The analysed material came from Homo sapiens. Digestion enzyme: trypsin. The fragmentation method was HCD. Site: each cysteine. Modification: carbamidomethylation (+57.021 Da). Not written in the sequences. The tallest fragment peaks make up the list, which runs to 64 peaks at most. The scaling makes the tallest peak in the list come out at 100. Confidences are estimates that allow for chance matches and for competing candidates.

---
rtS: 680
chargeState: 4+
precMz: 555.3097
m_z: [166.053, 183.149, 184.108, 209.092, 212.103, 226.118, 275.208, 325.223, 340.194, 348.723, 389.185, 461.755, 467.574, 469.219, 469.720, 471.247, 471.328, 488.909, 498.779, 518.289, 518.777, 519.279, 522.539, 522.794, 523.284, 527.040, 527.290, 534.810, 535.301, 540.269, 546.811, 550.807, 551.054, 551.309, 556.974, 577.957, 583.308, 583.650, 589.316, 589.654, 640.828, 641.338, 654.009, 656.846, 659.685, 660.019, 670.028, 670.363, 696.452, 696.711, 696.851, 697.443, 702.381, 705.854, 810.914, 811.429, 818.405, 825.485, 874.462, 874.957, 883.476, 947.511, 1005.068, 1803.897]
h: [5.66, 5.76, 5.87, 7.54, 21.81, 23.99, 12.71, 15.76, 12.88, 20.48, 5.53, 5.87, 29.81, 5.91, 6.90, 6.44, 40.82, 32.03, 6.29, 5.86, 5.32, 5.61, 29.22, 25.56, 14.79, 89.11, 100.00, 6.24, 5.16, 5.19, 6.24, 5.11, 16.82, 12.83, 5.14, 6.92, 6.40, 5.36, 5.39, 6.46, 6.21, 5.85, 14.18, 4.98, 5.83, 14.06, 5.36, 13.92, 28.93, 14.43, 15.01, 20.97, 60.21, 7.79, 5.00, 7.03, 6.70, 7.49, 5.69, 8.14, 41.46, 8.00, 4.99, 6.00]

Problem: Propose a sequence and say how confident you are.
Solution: IPNKPTQQKDDKEPQPVKK - confident

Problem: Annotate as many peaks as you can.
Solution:
183.149 → a_2
275.208 → y_2
325.223 → internal PVK
348.723 → y_6(2+)
471.328 → y_4
523.284 → y_13(3+)
527.040 → y_18(4+)
527.290 → y_18(4+) iso1
534.810 → y_9(2+)
550.807 → parent-H2O(4+)
551.054 → parent-NH3(4+)
551.309 → parent-NH3(4+) iso1
556.974 → y_14(3+)
583.308 → b_15(3+)
589.316 → y_15(3+)
589.654 → y_15(3+) iso1
670.028 → y_17(3+)
696.452 → y_6
702.381 → y_18(3+)
825.485 → y_7
874.462 → b_15(2+)
874.957 → y_15-NH3(2+)
883.476 → y_15(2+)
947.511 → y_16(2+)